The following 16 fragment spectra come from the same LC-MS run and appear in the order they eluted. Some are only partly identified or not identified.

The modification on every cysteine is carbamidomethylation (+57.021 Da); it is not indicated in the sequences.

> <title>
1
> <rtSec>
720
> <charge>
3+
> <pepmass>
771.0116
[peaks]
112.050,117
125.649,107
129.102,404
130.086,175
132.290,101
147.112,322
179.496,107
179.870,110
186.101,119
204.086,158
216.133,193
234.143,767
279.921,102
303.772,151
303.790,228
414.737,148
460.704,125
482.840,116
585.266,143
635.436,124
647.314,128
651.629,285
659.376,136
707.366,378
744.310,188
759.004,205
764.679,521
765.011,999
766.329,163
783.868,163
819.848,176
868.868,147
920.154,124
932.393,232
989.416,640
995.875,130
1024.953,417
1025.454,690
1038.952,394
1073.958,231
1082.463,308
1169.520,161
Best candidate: EIDRDDTSSSSSSDRPQNVSK picked at isotope +1
Chance of being right: 90%
Peak annotations:
precursor-NH3³⁺	765.011
y(2)	234.143
y(19)-H2O²⁺	1025.454
b(18)²⁺	989.416
precursor-H2O³⁺	764.679
y(1)-H2O	129.102
b(19)²⁺	1038.952
y(1)	147.112
b(20)²⁺	1082.463
y(18)³⁺	651.629
b(8)	932.393
b(20)-NH3²⁺	1073.958
y(2)-H2O	216.133
b(6)	744.310
b(15)²⁺	819.848
y(1)-NH3	130.086
y(15)²⁺	783.868
y(7)²⁺	414.737

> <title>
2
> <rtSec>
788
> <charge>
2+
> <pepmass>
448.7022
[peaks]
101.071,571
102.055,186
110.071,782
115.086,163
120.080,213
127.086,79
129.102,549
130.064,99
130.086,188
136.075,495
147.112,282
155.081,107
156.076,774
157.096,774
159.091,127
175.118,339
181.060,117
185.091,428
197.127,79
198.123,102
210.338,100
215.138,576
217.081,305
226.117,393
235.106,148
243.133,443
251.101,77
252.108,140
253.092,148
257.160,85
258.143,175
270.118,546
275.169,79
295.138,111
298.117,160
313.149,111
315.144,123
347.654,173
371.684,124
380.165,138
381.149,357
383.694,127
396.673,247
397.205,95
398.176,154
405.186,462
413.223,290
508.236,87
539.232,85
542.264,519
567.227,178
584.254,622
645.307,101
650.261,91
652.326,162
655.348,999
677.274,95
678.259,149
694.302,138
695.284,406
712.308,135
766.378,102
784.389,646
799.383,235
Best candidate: DEDYVQK
Chance of being right: 40%
Peak annotations:
Imm-Q	101.071
y(1)-H2O	129.102
Imm-Y	136.075
a(2)	217.081
y(1)	147.112
y(1)-NH3	130.086
Imm-E	102.055
y(2)-NH3	258.143
y(5)	652.326
y(2)-H2O	257.160
y(2)	275.169

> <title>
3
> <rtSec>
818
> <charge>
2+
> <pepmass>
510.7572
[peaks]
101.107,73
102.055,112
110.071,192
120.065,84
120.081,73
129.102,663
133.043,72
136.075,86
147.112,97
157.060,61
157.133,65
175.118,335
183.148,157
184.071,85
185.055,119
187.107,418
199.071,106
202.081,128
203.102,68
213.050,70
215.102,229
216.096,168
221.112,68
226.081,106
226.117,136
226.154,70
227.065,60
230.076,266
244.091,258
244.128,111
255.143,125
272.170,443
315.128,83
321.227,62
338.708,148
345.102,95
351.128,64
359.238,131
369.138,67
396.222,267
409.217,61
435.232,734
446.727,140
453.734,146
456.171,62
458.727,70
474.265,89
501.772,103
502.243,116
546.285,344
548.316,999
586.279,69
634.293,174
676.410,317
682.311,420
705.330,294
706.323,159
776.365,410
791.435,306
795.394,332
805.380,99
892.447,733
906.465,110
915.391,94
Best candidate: NDDKLYPR
Chance of being right: 99%
Peak annotations:
y(4)	548.316
y(3)	435.232
y(2)	272.170
y(1)	175.118
y(5)	676.410
y(6)	791.435
y(6)²⁺	396.222
b(2)	230.076
y(5)²⁺	338.708
y(7)²⁺	453.734
a(2)	202.081
y(2)-NH3	255.143
precursor-NH3²⁺	502.243
y(7)	906.465
b(3)	345.102
Imm-Y	136.075
Imm-K	101.107
b(2)-NH3	213.050
b(5)	586.279
b(4)-NH3	456.171

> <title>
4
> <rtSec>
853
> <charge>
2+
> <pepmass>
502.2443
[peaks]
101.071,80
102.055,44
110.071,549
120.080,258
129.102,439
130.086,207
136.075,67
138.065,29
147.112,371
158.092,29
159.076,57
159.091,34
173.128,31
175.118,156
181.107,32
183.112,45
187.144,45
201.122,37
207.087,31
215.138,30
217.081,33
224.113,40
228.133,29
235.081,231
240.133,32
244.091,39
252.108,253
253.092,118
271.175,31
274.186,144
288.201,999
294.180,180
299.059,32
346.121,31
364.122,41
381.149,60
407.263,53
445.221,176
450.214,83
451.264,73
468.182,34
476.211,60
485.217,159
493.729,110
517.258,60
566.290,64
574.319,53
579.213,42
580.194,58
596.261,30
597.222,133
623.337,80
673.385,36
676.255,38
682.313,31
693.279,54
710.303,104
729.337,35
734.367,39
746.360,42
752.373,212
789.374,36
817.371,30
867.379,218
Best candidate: NHESELFK
Chance of being right: 99%
Peak annotations:
Imm-H	110.071
y(1)-H2O	129.102
y(1)	147.112
Imm-F	120.080
b(2)	252.108
b(2)-NH3	235.081
y(6)	752.373
y(1)-NH3	130.086
y(2)	294.180
y(7)²⁺	445.221
b(5)	597.222
precursor-NH3²⁺	493.729
b(6)	710.303
y(5)	623.337
b(3)	381.149
b(5)-NH3	580.194
b(6)-NH3	693.279
y(3)	407.263
Imm-E	102.055
b(5)-H2O	579.213
b(3)-NH3	364.122
a(2)	224.113
y(6)-H2O	734.367
b(4)	468.182
int. ES	217.081
a(6)	682.313
int. ESE	346.121

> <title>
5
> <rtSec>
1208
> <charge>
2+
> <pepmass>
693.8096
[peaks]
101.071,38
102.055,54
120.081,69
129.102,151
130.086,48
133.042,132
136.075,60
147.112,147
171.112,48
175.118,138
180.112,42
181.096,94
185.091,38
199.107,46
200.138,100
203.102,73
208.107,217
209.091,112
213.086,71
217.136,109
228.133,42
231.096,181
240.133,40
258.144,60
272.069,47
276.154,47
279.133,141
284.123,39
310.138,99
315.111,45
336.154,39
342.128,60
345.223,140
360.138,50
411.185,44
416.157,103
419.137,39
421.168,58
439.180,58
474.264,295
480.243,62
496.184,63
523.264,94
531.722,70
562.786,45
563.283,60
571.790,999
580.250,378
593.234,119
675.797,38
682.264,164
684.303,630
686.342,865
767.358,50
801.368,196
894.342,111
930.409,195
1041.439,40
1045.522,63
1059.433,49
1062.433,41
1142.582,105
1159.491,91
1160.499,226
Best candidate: QPTEEDPDEGIR picked at isotope +1
Chance of being right: 99%
Peak annotations:
y(6)	686.342
precursor-H2O²⁺	684.303
y(4)	474.264
y(10)	1160.499
b(2)-H2O	208.107
y(7)	801.368
y(8)	930.409
int. TE	231.096
b(6)-H2O	682.264
y(3)	345.223
y(1)	175.118
b(2)-NH3	209.091
b(8)-H2O	894.342
b(3)-NH3	310.138
int. PT-H2O	181.096
int. TE-CO	203.102
int. DP	213.086
int. EDP	342.128
b(4)-NH3	439.180
Imm-E	102.055
int. TEE	360.138
int. GI	171.112
int. PT	199.107
y(9)-H2O	1041.439
a(1)	101.071
int. DP-CO	185.091

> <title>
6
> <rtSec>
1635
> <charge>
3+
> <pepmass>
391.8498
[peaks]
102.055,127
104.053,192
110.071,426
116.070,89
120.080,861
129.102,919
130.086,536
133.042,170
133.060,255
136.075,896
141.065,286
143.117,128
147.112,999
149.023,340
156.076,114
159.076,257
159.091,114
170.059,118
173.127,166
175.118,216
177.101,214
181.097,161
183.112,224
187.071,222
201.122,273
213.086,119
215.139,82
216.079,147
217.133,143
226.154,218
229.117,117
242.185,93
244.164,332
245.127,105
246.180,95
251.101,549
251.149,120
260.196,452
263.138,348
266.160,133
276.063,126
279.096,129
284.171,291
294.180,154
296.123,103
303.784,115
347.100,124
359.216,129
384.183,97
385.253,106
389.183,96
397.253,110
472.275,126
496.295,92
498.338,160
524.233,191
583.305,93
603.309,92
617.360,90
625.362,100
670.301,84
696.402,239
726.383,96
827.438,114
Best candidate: ADCMADIIHK
Chance of being right: 99%
Peak annotations:
y(1)	147.112
y(1)-H2O	129.102
y(1)-NH3	130.086
Imm-H	110.071
y(2)	284.171
a(2)	159.076
y(6)	696.402
b(2)	187.071
Imm-M	104.053
Imm-C(cam)	133.042
y(2)-H2O	266.160
b(3)	347.100
y(7)	827.438
y(3)	397.253
y(5)	625.362

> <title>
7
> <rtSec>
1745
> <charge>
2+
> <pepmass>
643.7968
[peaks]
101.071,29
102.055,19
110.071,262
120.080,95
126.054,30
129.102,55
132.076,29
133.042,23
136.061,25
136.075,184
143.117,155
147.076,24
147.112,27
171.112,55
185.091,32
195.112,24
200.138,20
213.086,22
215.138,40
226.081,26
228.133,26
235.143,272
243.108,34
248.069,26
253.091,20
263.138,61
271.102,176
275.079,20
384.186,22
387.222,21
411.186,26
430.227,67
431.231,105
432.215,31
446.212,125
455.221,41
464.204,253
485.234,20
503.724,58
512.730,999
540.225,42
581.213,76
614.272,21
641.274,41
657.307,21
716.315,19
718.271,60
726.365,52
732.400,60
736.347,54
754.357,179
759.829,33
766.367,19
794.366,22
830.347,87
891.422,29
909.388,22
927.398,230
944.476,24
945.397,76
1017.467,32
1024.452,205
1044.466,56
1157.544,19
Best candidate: YVPPSEETLHD
Chance of being right: 99%
Peak annotations:
y(9)²⁺	512.730
a(2)	235.143
Imm-H	110.071
y(8)²⁺	464.204
y(8)	927.398
y(9)	1024.452
Imm-Y	136.075
y(2)	271.102
y(7)	830.347
b(2)	263.138
y(9)-H2O²⁺	503.724
int. PPSEE	540.225
int. PPSEET	641.274
int. TL	215.138
int. PS	185.091
int. PPSE	411.186
int. PP	195.112
y(3)	384.186
y(8)-H2O	909.388
int. PSEETL	657.307
y(5)	614.272
y(2)-H2O	253.091
y(4)	485.234
Imm-E	102.055

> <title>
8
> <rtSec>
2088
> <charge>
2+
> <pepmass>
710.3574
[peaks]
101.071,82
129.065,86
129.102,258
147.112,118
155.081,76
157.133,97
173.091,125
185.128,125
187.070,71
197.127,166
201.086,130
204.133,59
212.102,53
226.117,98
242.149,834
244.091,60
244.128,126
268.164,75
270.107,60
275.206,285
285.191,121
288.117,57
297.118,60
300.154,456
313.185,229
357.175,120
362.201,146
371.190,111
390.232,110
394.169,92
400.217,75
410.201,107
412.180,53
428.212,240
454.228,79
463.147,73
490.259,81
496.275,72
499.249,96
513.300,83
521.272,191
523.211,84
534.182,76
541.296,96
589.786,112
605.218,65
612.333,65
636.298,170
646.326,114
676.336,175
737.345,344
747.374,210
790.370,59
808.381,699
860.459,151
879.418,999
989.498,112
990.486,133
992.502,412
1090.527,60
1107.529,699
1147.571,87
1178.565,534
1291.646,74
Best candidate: no peptide assigned

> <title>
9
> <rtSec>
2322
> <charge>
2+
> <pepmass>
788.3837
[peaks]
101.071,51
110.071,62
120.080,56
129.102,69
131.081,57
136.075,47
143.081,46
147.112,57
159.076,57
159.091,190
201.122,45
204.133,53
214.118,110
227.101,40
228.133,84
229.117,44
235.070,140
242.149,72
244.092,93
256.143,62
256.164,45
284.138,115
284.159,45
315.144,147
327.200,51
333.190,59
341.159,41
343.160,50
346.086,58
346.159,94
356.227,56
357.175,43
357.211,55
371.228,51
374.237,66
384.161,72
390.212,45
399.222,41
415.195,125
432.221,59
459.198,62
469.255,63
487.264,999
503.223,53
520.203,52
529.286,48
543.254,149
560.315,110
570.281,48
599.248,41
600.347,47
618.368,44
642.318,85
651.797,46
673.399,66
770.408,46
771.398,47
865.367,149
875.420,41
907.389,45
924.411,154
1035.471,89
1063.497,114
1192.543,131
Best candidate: AALQESTANVEEWK
Chance of being right: 90%
Peak annotations:
Imm-W	159.091
y(10)	1192.543
y(9)	1063.497
y(1)-H2O	129.102
y(2)	333.190
y(1)	147.112
Imm-Q	101.071
b(2)	143.081
y(11)-H2O²⁺	651.797
b(3)	256.164
y(7)	875.420

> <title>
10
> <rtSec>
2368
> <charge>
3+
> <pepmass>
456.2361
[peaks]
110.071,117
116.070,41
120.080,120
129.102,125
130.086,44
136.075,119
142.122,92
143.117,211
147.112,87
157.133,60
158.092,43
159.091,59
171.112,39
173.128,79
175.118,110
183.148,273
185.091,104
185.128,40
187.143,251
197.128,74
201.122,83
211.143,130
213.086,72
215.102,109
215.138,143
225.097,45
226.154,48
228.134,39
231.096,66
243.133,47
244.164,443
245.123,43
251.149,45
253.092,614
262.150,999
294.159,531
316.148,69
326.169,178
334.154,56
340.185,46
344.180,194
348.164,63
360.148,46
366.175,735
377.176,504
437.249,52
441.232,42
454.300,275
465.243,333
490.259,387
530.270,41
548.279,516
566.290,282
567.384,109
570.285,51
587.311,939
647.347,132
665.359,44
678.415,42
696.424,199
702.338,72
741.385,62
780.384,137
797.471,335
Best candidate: DHLVTVDPLDSR
Chance of being right: 99%
Peak annotations:
y(2)	262.150
y(5)	587.311
b(3)	366.175
b(2)	253.092
y(5)²⁺	294.159
b(5)-H2O	548.279
y(3)	377.176
y(4)	490.259
b(4)	465.243
b(5)	566.290
int. PL-CO	183.148
int. DPL	326.169
b(7)	780.384
b(6)-H2O	647.347
int. PL	211.143
Imm-H	110.071
y(1)	175.118
int. VD	215.102
int. DP-CO	185.091
int. VT	201.122
int. VT-CO	173.128
y(6)	702.338
int. DP	213.086
int. TVD	316.148
b(3)-H2O	348.164
a(4)	437.249
y(5)-NH3	570.285
y(3)-NH3	360.148
a(2)	225.097
int. HL	251.149
b(6)	665.359
y(1)-NH3	158.092
y(2)-NH3	245.123

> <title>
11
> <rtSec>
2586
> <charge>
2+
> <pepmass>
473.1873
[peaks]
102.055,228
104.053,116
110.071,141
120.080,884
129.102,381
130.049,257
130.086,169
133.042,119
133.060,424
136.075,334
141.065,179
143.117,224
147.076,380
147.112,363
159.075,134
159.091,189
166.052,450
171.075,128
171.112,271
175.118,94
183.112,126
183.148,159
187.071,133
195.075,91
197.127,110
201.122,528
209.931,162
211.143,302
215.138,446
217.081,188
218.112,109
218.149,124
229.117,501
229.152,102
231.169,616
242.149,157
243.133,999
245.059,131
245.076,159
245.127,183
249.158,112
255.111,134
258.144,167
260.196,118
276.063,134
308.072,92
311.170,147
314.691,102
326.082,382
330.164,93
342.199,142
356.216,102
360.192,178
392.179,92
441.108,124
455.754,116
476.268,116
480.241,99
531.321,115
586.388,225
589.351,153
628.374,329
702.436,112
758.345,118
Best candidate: IDLYDCM(+15.99)
Chance of being right: 70%
Peak annotations:
a(2)	201.122
b(2)	229.117
y(1)	166.052
y(2)	326.082
Imm-Y	136.075
y(1)-CH4SO	102.055
b(3)	342.199
y(3)	441.108
Imm-C(cam)	133.042
Imm-M	104.053
y(2)-H2O	308.072

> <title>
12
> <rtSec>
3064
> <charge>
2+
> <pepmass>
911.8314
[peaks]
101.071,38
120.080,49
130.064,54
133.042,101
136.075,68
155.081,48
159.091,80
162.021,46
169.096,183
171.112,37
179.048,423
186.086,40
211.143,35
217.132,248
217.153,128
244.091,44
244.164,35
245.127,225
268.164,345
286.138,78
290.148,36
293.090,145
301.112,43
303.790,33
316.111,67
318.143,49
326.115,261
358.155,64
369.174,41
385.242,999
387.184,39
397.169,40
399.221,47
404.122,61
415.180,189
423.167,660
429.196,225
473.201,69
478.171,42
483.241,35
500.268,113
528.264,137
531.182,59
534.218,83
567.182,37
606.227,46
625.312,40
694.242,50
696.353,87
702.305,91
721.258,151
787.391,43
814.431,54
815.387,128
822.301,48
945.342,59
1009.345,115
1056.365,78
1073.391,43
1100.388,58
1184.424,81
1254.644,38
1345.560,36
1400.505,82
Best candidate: TDPGYCQDYGDQPFC
Chance of being right: 99%
Peak annotations:
y(3)	423.167
y(1)	179.048
y(2)	326.115
int. PGYCQD	721.258
Imm-C(cam)	133.042
b(5)	534.218
b(12)	1400.505
a(3)	286.138
Imm-Y	136.075
int. CQD	404.122
b(9)	1100.388
b(6)	694.242
int. PGY	318.143
Imm-F	120.080
b(7)	822.301
int. PGYCQ	606.227
int. GDQ	301.112
int. PGYC	478.171
Imm-Q	101.071
int. YCQD	567.182

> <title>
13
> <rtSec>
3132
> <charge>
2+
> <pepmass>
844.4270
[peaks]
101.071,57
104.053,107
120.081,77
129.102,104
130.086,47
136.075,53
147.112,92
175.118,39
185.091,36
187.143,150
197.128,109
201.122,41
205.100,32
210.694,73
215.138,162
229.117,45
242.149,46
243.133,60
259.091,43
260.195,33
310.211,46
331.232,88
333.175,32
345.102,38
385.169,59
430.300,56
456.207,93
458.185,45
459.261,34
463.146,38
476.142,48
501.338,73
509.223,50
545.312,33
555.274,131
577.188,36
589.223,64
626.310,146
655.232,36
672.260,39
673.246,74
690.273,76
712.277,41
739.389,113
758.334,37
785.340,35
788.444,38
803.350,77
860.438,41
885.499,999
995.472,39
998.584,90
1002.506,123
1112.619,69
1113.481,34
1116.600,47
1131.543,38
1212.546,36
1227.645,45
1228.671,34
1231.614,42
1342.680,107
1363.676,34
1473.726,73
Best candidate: ITMDDNLPSAEAVAIK
Chance of being right: 99%
Peak annotations:
y(9)	885.499
b(2)	215.138
a(2)	187.143
int. PSAEAV	555.274
b(2)-H2O	197.128
Imm-M	104.053
y(13)	1342.680
y(1)-H2O	129.102
int. PSAEA	456.207
y(1)	147.112
y(10)	998.584
y(3)	331.232
b(7)	803.350
b(6)	690.273
b(6)-NH3	673.246
y(14)	1473.726
y(5)	501.338
y(11)	1112.619
int. PSAE	385.169
y(4)	430.300
int. MDDN	476.142
y(1)-NH3	130.086
int. AVA	242.149
y(12)	1227.645
int. DDNL	458.185
b(6)-H2O	672.260
int. DDN	345.102
int. TMDD	463.146
y(8)	788.444
int. PS	185.091
b(7)-H2O	785.340
y(2)	260.195

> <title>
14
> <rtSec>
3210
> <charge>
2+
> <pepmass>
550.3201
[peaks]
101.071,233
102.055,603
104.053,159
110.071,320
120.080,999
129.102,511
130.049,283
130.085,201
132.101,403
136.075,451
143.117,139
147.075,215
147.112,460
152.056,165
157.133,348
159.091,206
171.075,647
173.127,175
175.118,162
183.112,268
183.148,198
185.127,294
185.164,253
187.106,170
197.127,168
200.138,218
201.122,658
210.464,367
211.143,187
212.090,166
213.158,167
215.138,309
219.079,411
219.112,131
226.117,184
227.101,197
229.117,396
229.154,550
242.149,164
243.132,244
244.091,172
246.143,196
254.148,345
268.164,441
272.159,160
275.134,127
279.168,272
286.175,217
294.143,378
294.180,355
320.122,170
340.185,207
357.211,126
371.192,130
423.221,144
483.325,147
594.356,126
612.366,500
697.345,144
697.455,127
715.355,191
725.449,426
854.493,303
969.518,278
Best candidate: KLQLEIENL
Chance of being right: 85%
Peak annotations:
Imm-E	102.055
b(5)	612.366
b(6)	725.449
y(1)	132.101
y(2)-NH3	229.117
b(7)	854.493
Imm-Q	101.071
y(2)	246.143
b(4)	483.325
a(6)	697.455
b(5)-H2O	594.356

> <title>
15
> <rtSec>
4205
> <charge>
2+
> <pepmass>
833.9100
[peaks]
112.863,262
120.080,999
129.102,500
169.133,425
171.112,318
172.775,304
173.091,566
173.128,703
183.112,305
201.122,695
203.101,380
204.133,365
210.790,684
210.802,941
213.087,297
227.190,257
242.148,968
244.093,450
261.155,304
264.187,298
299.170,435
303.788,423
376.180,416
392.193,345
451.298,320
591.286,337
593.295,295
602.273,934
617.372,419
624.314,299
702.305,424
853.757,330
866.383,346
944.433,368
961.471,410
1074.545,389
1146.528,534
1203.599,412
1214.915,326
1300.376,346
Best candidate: VTFDEIQELAQGMGK picked at isotope +1
Chance of being right: 99%
Peak annotations:
Imm-F	120.080
a(2)	173.128
b(2)	201.122
y(1)-H2O	129.102
y(11)	1203.599
y(9)	961.471
y(10)	1074.545
b(8)-H2O	944.433
y(2)	204.133
y(4)	392.193
y(6)	591.286
b(2)-H2O	183.112
y(11)-H2O²⁺	593.295

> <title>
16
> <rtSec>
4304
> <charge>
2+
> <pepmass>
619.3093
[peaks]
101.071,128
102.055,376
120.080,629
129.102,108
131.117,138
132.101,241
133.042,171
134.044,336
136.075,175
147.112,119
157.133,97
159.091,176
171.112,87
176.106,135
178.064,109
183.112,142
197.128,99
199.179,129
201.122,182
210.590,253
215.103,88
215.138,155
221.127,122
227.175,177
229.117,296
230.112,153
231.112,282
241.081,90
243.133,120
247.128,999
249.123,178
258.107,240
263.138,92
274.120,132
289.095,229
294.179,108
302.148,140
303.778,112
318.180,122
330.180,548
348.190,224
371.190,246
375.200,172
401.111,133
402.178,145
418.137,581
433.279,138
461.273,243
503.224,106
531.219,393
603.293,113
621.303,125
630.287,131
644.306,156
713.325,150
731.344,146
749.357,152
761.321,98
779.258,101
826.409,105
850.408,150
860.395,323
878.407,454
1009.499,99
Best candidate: FTVLCQELLD
Chance of being right: 99%
Peak annotations:
y(2)	247.128
Imm-F	120.080
int. CQE	418.137
b(3)-H2O	330.180
b(7)	878.407
int. LCQE	531.219
Imm-E	102.055
y(1)	134.044
b(7)-H2O	860.395
y(2)-H2O	229.117
b(2)-H2O	231.112
int. QEL	371.190
b(4)	461.273
int. QE	258.107
int. CQ	289.095
b(3)	348.190
int. TV	201.122
b(2)	249.123
int. LL	227.175
Imm-C(cam)	133.042
int. EL-CO	215.138
int. QE-CO	230.112
b(6)	749.357
a(7)	850.408
b(6)-H2O	731.344
int. LCQ	402.178
int. TV-H2O	183.112
a(4)	433.279
int. LC	274.120
int. LL-CO	199.179
Imm-Q	101.071
b(5)	621.303
a(2)	221.127
int. EL	243.133
b(5)-H2O	603.293

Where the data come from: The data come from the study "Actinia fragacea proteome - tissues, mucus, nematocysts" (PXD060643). The sample was obtained from Actinia fragacea. Experimental condition: extract: SDT buffer protein extract, trypsin digest. The digesting enzyme was trypsin. Peptides were fragmented with HCD and the spectra were recorded on Q Exactive HF.